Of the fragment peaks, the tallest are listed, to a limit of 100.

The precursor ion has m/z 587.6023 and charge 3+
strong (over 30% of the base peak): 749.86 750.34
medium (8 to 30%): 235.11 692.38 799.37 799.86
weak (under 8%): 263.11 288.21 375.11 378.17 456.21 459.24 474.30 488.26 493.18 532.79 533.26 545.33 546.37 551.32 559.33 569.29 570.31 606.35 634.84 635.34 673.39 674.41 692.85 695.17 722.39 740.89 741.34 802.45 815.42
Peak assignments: y10++ = 634.84; y11++ = 692.38; y12++ = 749.86; y13++ = 799.37; b2+ = 263.11; y12-H2O++ = 740.89; a2+ = 235.11
Interpretation: YVDDGFFDETIFHR (confidence 99%)
Mods: none | Monoisotopic mass: 1759.7842 Da | Precursor mass error: +0.5 ppm | Intensity explained: 52% | Residues whose order the peaks leave open: G5-R14

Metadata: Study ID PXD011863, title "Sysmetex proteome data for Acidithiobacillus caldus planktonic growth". The sample is from Acidithiobacillus caldus. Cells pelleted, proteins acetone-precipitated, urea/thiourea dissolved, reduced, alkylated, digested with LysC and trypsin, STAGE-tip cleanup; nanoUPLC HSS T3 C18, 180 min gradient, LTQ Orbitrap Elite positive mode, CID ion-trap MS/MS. Sample details: material: planktonic cells. enzyme=trypsin. The measurements were made on LTQ Orbitrap Elite. Fragments were measured at unit resolution, so match them within 0.5 m/z.